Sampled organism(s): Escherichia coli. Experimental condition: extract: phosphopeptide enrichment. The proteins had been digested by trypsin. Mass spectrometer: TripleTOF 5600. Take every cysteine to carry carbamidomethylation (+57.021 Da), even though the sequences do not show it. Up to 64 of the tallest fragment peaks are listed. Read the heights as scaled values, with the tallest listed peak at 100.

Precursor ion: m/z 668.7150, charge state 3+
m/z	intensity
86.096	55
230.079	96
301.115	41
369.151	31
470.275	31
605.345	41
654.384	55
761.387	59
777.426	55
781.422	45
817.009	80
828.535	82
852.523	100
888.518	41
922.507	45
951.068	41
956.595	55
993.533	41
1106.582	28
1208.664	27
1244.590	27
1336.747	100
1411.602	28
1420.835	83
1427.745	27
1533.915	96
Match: NDAAVLLVDHQAGLLSLVR
Match confidence: 99%
Formula: C88H150N26O27
Theoretical neutral mass: 2003.1164 Da
Explained intensity: 55%
Backbone bonds with an ion: 9 of 18
From protein: Probable hydrolase YcaC (ycaC, P21367)
Position in protein: 11-29
Residues whose order the peaks leave open: N1-D2, D9-H10, A12-R19
Fragment assignments: {"y8": 828.535, "y9": 956.595, "y11": 1208.664, "y12++": 654.384, "y13": 1420.835, "y14": 1533.915, "y15++": 817.009, "y16++": 852.523, "b2": 230.079, "b3": 301.115, "immonium L/I": 86.096}